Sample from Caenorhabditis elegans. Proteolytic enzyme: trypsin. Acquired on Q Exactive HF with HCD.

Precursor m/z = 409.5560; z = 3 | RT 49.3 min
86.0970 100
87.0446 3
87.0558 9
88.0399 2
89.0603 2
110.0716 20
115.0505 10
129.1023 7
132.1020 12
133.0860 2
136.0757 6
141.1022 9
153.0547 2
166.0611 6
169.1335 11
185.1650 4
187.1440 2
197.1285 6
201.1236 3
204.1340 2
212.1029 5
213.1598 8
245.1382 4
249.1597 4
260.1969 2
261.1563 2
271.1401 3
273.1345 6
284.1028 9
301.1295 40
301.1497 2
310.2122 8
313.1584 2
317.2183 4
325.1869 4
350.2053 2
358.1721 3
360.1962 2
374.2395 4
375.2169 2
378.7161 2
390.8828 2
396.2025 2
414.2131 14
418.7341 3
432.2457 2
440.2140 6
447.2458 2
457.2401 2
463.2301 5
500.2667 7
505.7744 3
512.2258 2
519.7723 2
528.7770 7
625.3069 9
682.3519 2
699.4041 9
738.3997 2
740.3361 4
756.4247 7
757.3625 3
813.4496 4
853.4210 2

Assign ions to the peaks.
132.1020 = y1+, 374.2395 = y2+, 245.1382 = y3++, 813.4496 = y6+, 414.2131 = b3+, 625.3069 = b5+, 313.1584 = b5++, 738.3997 = b6+, 853.4210 = b7+, 396.2025 = b3-H2O+, 249.1597 = a2+, 212.1029 = int PN, 273.1345 = int YH-CO, 301.1295 = int YH, 325.1869 = int PNI, 358.1721 = int DK[+114.0429], 440.2140 = int PNID, 512.2258 = int YHPN, 682.3519 = int PNIDK[+114.0429], 86.0970 = immonium L/I, 87.0558 = immonium N, 88.0399 = immonium D, 110.0716 = immonium H, 136.0757 = immonium Y

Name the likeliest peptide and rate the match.
IYHPNIDK[+114.0429]L
Conf.: 98%

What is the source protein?
Ubiquitin-conjugating enzyme E2 13 (ubc-13, Q95XX0), residues 76 to 84.

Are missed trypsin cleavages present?
No, none.